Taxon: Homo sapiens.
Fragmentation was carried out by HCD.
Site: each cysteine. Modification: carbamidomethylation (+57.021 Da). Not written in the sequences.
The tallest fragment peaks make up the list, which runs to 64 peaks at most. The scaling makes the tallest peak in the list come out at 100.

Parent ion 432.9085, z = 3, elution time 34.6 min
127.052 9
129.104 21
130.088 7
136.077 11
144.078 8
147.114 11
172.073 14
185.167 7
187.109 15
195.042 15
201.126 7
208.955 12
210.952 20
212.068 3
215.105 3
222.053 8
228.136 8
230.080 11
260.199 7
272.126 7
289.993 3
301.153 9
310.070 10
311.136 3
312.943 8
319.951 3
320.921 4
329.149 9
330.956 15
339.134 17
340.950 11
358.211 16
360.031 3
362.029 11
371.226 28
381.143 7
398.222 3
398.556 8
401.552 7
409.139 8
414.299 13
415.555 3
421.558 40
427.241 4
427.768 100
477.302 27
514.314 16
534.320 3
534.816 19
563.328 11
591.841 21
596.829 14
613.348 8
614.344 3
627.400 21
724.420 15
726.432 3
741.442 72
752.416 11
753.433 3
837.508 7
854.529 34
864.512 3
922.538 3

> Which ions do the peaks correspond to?
y1-H2O: 129.104
y1-NH3: 130.088
a2: 144.078
y1: 147.114
b2: 172.073
int(DV-CO): 187.109
b3-NH3: 212.068
int(DV): 215.105
int(IN): 228.136
int(GGD): 230.080
int(GDV): 272.126
int(GGDV): 329.149
y3: 358.211
y6(2+): 371.226
y7(2+): 427.768
y8(2+): 477.302
y4: 514.314
y9(2+): 534.816
y10(2+): 563.328
y11(2+): 591.841
y5: 627.400
y6-NH3: 724.420
y6: 741.442
y7-NH3: 837.508
y7: 854.529

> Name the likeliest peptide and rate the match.
NGGDVINLRPNK [secure, 99%]

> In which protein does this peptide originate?
Ras-related protein Rab-23 (RAB23, Q9ULC3), residues 210 to 221.

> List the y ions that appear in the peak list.
y1, y3, y4, y5, y6, y7, y8, y9, y10 and y11.

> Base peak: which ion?
m/z 427.768, ion y7(2+), the last 7 residues (INLRPNK), charge 2+.